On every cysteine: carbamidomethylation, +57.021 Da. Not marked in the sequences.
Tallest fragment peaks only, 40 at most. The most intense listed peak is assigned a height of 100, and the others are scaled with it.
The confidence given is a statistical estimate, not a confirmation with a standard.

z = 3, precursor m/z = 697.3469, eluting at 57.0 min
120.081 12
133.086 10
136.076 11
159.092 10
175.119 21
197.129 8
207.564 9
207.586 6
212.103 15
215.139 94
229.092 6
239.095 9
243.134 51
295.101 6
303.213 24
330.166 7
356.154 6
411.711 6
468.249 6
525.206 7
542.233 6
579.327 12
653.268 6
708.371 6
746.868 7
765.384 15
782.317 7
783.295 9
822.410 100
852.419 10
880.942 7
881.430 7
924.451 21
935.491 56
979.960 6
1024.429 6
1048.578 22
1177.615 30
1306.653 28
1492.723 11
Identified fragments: 120.08 [immonium F], 159.09 [immonium W], 175.12 [y1], 212.10 [internal PN], 215.14 [a2], 243.13 [b2], 303.21 [y2], 330.17 [b3], 356.15 [internal SGPN], 411.71 [y7++], 468.25 [y8++], 579.33 [y4], 708.37 [y5], 746.87 [y12++], 765.38 [y6], 822.41 [y7], 852.42 [y14++], 880.94 [y15++], 924.45 [y16++], 935.49 [y8], 979.96 [y17-H2O++], 1024.43 [b9-H2O], 1048.58 [y9], 1177.62 [y10], 1306.65 [y11], 1492.72 [y12]
Proposed sequence: IESGPNWEEILGGEFEKR
Reliability: 0.99
Other candidates: none found
PTMs: none; Chemical formula: C93H140N24O31; Error: +3.5 ppm; Bond coverage: 14 of 17; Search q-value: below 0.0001; Residues whose order the peaks leave open: I1-E2, P5-N6, F15-E16

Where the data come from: Peptides were produced with trypsin as the protease. Acquisition details: instrument Q Exactive, fragmentation HCD.